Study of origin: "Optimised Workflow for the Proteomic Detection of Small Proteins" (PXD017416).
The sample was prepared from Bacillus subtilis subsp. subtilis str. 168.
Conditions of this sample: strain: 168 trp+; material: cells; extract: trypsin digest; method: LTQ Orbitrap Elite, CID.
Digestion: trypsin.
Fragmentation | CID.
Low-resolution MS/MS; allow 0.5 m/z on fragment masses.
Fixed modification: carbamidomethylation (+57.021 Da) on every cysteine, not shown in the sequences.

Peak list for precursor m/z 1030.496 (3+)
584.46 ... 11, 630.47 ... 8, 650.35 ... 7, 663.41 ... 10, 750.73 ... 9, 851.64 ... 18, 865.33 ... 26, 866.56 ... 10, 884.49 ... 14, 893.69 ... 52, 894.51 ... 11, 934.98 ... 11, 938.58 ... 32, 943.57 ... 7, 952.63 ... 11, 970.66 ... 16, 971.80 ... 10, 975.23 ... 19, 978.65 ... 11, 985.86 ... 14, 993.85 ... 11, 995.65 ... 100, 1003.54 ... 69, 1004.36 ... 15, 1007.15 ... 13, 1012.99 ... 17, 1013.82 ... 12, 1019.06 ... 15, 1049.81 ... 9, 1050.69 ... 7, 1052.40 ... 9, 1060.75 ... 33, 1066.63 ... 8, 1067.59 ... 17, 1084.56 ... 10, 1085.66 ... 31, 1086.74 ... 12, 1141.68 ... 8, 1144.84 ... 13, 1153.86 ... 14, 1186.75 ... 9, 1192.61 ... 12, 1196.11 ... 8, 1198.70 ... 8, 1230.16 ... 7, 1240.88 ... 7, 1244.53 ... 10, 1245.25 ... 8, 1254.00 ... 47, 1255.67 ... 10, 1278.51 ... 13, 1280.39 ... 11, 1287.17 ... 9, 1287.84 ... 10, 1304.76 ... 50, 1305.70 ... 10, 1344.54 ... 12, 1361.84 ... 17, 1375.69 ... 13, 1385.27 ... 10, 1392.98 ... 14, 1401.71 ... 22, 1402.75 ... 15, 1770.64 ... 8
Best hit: QASPSLSLWNGYGPTENTTFSTSFLIDR (prob. 98%)
Modifications: none
Chemical formula: C138H205N35O46
Calculated mass: 3088.4778 Da
Share of listed intensity explained: 50%
Cleavages seen: 14 of 27
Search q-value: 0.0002
Species: Bacillus subtilis
Measured neutral mass: 3088.466 Da
Order taken from the database: Q1-L6, S7-L8, P14-E16, N17-T18, T22-S23, F24-L25, I26-R28
Marked peaks:
584.46,b6
663.41,y5
851.64,y7
865.33,y15++
893.69,y16++
938.58,y8
943.57,b18-H2O++
952.63,b9-H2O or b18++
970.66,b9
971.80,b9 isotope
975.23,y17++
1060.75,y19++
1066.63,b10-H2O
1084.56,b10
1085.66,y9
1086.74,y9 isotope
1141.68,b11
1144.84,y20-H2O++
1153.86,y20++
1186.75,y10
1254.00,y22++
1287.84,y11 or b24++
1304.76,b12
1305.70,b12 isotope
1344.54,b25++
1361.84,b13
1401.71,y12
1402.75,y12 isotope